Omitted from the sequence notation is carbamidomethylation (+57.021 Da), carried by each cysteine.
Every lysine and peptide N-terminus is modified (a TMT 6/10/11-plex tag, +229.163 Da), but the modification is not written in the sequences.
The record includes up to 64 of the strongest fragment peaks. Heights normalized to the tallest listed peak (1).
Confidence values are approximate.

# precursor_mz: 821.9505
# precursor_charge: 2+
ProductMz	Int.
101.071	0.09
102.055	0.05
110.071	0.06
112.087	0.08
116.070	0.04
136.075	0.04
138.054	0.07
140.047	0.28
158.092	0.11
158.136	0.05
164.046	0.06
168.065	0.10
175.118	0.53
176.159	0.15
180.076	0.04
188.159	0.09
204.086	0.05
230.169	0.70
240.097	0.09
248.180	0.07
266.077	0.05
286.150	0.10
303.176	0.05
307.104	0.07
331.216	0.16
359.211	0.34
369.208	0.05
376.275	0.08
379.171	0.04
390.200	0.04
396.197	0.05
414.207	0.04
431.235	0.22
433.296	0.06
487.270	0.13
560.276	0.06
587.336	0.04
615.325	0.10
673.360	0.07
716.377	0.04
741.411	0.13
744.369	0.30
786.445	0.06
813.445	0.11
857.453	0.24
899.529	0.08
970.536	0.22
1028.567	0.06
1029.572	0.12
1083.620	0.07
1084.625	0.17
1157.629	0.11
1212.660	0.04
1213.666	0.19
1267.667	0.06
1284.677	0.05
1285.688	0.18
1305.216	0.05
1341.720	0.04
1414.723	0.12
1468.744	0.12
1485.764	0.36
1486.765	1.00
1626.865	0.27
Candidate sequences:
1) EQQELLLEQQR (prob. 0.99)
Mods: only the fixed ones; Chemical formula: C67[13C]4H120N19[15N]O24; Monoisotopic mass: 1641.8889 Da; Precursor mass error: -1.5 ppm; Share of listed intensity explained: 47%; Bonds covered: 10 of 10; Precursor neutral mass: 1641.886 Da; Residues the ladder does not order: none
Ions assigned: imm Q at 101.07; imm E at 102.06; imm R-NH3 at 112.09; y1-NH3 at 158.09; y1 at 175.12; intact tag at 230.17; y2-NH3 at 286.15; y2 at 303.18; a1 at 331.22; b1 at 359.21; y3-NH3 at 414.21; y3 at 431.24; b2 at 487.27; y4 at 560.28; a3 at 587.34; b3 at 615.33; y5 at 673.36; a4 at 716.38; b4 at 744.37; y6 at 786.45; b5 at 857.45; y7 at 899.53; b6 at 970.54; y8 at 1028.57; b7 at 1083.62; b8 at 1212.66; y10-NH3 at 1267.67; y10 at 1284.68

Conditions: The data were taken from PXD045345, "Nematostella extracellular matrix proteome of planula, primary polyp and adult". Organism of origin: Nematostella vectensis. Sample conditions: material: decellularized mesoglea (extracellular matrix). Protease: trypsin. The peptides were measured on Q Exactive.